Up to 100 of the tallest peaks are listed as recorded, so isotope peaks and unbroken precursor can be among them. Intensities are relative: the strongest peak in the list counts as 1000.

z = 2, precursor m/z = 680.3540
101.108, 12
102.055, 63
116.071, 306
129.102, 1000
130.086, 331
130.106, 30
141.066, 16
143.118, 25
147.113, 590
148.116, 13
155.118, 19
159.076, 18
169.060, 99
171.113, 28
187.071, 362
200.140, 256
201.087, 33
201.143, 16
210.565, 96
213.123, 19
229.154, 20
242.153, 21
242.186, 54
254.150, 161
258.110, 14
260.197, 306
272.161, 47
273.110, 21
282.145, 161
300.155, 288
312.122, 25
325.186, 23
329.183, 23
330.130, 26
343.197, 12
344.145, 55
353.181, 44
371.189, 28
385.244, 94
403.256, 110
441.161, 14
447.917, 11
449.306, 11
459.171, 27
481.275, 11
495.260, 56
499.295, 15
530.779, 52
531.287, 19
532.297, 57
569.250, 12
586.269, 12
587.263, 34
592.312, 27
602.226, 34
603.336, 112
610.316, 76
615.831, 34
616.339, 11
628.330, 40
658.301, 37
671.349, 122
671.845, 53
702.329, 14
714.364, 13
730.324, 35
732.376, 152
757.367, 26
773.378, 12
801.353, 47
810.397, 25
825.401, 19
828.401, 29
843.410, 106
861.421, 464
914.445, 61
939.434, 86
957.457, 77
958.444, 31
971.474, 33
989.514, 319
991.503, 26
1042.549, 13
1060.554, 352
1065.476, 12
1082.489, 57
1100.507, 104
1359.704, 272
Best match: EGIAKEEAEE[+14.0157]LK 90%
Mods: methylation on E10; Calculated mass: 1358.6929 Da; Precursor error: +0.4 ppm; Intensity explained: 85%; Bond coverage: 11 of 11; Protein: Large ribosomal subunit protein bL12 (rplL, P02394); Residues: 99-110; Organism: Bacillus subtilis; Observed mass: 1358.693 Da; Residues whose order the peaks leave open: none
Fragment annotation:
101.11  imm(K)
102.06  a1
129.10  y1-H2O
130.09  y1-NH3
130.11  y1-H2O iso1
143.12  int(GI-CO)
147.11  y1
148.12  y1 iso1
159.08  a2
169.06  b2-H2O
171.11  int(GI)
187.07  b2
200.14  int(AK)
201.09  int(EA)
201.14  int(AK) iso1
242.19  y2-H2O
260.20  y2
272.16  a3
273.11  int(EE[+14.0157])
282.15  b3-H2O
300.16  b3
312.12  int(EEA-H2O)
329.18  int(AKE)
330.13  int(EEA)
343.20  a4
344.15  int(AEE[+14.0157])
353.18  b4-H2O
371.19  b4
385.24  y3-H2O
403.26  y3
459.17  int(EEAE)
481.28  b5-H2O
495.26  y8++
530.78  y9++
532.30  y4
603.34  y5
610.32  b6-H2O
615.83  y11++
628.33  b6
671.35  prec-H2O++
671.85  prec-H2O++ iso1
714.36  y6-H2O
732.38  y6
757.37  b7
810.40  b8-H2O
828.40  b8
843.41  y7-H2O
861.42  y7
939.43  b9-H2O
957.46  b9
989.51  y8
1042.55  y9-H2O
1060.55  y9
1082.49  b10-H2O
1100.51  b10
1359.70  prec

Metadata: Derived from Bacillus subtilis subsp. subtilis str. 168. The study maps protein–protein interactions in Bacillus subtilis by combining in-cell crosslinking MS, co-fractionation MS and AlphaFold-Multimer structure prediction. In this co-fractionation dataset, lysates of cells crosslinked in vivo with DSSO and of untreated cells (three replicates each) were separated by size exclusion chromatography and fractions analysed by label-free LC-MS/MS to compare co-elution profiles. Sample details: strain: 168. Proteolytic enzyme: trypsin. The data come from Q Exactive.